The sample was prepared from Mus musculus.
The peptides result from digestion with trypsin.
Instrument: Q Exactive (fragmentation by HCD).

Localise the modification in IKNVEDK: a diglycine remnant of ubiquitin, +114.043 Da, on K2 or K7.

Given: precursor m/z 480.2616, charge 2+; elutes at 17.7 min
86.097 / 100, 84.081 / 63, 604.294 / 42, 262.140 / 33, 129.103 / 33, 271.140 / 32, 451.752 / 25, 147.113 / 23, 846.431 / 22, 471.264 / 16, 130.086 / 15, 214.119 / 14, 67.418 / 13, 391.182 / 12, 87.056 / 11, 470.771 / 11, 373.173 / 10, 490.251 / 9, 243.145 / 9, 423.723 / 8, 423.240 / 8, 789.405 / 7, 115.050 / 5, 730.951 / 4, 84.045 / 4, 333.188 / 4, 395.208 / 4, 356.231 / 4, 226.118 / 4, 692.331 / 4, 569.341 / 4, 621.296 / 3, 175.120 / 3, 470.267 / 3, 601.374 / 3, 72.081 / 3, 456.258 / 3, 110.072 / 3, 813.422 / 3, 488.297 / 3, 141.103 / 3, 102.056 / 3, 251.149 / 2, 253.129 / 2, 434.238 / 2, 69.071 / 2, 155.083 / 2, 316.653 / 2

The site that agrees with y1 at 147.113, y2 at 262.140 and y3 at 391.182 is K2 and not K7. Site = K2; peptide = IK[GG]NVEDK.

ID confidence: 99%
Identified fragments: 72.081 immonium V, 84.045 immonium E-H2O, 84.081 immonium K-NH3, 86.097 immonium L/I, 87.056 immonium N, 102.056 immonium E, 129.103 y1-H2O, 130.086 y1-NH3, 147.113 y1, 214.119 internal-NV, 262.140 y2, 356.231 b2, 373.173 y3-H2O, 391.182 y3, 423.723 y6 2+, 456.258 internal-K[GG]NV, 470.267 b3, 490.251 y4, 569.341 b4, 604.294 y5, 846.431 y6